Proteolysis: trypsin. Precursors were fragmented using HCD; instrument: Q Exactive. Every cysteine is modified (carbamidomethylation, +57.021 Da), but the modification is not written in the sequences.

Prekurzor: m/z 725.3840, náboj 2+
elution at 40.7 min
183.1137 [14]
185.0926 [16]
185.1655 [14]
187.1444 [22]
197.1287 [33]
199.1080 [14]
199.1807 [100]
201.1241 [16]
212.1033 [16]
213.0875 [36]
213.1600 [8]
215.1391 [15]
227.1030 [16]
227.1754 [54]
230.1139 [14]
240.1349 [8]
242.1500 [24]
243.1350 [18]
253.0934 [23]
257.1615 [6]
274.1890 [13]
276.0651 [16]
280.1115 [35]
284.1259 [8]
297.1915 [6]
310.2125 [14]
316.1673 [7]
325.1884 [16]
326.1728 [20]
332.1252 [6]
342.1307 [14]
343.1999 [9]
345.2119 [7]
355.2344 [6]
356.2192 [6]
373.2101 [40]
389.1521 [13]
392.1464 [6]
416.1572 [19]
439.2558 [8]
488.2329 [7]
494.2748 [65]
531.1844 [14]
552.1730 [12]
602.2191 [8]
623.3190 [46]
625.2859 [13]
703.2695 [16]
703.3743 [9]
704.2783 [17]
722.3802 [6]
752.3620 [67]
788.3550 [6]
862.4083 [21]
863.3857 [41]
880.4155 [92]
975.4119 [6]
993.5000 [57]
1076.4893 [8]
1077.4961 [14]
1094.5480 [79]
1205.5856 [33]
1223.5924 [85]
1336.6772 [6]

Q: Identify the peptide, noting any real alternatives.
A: LLETLQEEGYVR
Certainty: confident

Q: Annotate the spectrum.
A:
  187.1444 int. TL-CO
  197.1287 int. TL-H2O
  199.1807 a(2)
  215.1391 int. TL
  227.1754 b(2)
  242.1500 int. LQ
  243.1350 int. LE
  257.1615 y(2)-NH3
  274.1890 y(2)
  325.1884 int. TLQ-H2O
  343.1999 int. TLQ
  356.2192 b(3)
  439.2558 b(4)-H2O
  494.2748 y(4)
  623.3190 y(5)
  752.3620 y(6)
  862.4083 y(7)-H2O
  863.3857 y(7)-NH3
  880.4155 y(7)
  993.5000 y(8)
  1094.5480 y(9)
  1205.5856 y(10)-H2O
  1223.5924 y(10)
  1336.6772 y(11)

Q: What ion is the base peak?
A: At m/z 199.1807 the ion is a(2), which denotes the first 2 residues (LL), charge 1+, minus CO.

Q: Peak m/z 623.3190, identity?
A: m/z 623.3190 = y(5); the last 5 residues (EGYVR), charge 1+.

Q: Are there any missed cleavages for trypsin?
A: Missed cleavages: none.

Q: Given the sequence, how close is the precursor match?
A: We calculate m/z 725.3828, so the error is +1.6 ppm.